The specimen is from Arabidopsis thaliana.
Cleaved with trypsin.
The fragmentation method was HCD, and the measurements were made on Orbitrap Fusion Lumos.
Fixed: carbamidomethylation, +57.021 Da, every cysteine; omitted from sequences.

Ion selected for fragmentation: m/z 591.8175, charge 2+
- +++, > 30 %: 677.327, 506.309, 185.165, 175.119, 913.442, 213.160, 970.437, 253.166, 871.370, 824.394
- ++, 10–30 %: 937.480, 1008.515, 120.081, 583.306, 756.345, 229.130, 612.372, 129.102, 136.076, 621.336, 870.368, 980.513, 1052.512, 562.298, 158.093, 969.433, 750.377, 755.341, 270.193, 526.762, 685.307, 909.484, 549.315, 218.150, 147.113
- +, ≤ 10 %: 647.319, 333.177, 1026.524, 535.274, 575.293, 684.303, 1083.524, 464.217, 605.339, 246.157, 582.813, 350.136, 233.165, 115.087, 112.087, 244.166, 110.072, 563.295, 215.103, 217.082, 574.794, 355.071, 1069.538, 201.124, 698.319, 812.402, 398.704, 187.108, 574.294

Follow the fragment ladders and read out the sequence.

A precursor at m/z 591.8175 with charge 2+ means a neutral mass of 1181.620 Da.

For the y series, read from the C-terminus and start from water plus a proton (19.018):
y1 175.119: +156.101 = R
y2 246.157: +71.038 = A
y4 506.309: +260.152 = possibly F + L/I (order not shown)
y5 621.336: +115.027 = D
y6 750.377: +129.041 = E
y7 913.442: +163.065 = Y
y8 1069.538: +156.096 = R
From: last y ion; to: whole peptide (MH+); difference: 113.09 = L/I

b series, read from the N-terminus, beginning at a proton (1.007):
b2 270.193: +269.186 = possibly L/I + R (order not shown)
b4 562.298: +292.105 = possibly E + Y (order not shown)
b5 677.327: +115.029 = D
b6 824.394: +147.067 = F
b7 937.480: +113.086 = L/I
b8 1008.515: +71.035 = A
Mass difference, last b ion to MH+ minus H2O: 156.10 = R

The peptide comes out as IRYEDFIAR, calculated mass 1181.619 Da. Note that the steps do not separate L from I.

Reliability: confident, 99%
Explained peaks:
| m/z | ion |
|---|---|
| 175.119 | y1+ |
| 246.157 | y2+ |
| 506.309 | y4+ |
| 621.336 | y5+ |
| 750.377 | y6+ |
| 913.442 | y7+ |
| 1069.538 | y8+ |
| 535.274 | y8++ |
| 270.193 | b2+ |
| 562.298 | b4+ |
| 677.327 | b5+ |
| 824.394 | b6+ |
| 937.480 | b7+ |
| 1008.515 | b8+ |
| 158.093 | y1-NH3+ |
| 229.130 | y2-NH3+ |
| 1052.512 | y8-NH3+ |
| 526.762 | y8-NH3++ |
| 253.166 | b2-NH3+ |
| 909.484 | a7+ |
| 582.813 | prec-H2O++ |
| 583.306 | prec-NH3++ |
| 112.087 | immonium R-NH3 |
| 120.081 | immonium F |
| 136.076 | immonium Y |
Likely co-fragmented peptide: VLVDAGYMDAK (2+, m/z 591.30): y1+ 147.113, b2+ 213.160, y2+ 218.150, y3+ 333.177, y4+ 464.217, y6+ 684.303, y7+ 755.341, y8+ 870.368, y9+ 969.433